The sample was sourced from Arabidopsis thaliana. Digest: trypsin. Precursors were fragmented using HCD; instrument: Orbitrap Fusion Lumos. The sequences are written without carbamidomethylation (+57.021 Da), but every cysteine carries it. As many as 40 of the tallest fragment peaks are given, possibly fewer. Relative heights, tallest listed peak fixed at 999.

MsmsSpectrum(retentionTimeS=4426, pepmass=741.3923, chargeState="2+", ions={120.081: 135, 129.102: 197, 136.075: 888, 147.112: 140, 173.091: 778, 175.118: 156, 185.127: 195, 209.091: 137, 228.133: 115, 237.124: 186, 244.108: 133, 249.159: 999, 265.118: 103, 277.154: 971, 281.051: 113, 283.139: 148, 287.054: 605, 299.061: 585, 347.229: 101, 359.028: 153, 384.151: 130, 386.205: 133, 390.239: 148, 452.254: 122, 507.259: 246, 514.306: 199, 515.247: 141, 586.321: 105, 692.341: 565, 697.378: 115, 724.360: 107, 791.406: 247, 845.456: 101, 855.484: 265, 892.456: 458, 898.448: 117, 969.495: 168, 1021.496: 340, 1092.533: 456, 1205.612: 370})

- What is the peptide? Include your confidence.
  YLLAETVGQCSLK (90%)

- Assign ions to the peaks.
  147.112: y1; 347.229: y3; 507.259: y4; 692.341: y6; 791.406: y7; 892.456: y8; 1021.496: y9; 1092.533: y10; 1205.612: y11; 277.154: b2; 390.239: b3; 129.102: y1-H2O; 249.159: a2; 185.127: LA internal; 386.205: TVGQ internal; 136.075: imm. Y

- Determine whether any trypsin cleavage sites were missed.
  No missed sites.

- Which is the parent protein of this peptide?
  Polypyrimidine tract-binding protein homolog 2 (At5g53180, Q9FGL9), residues 179 to 191 (not unique: other genes encoding it, 4).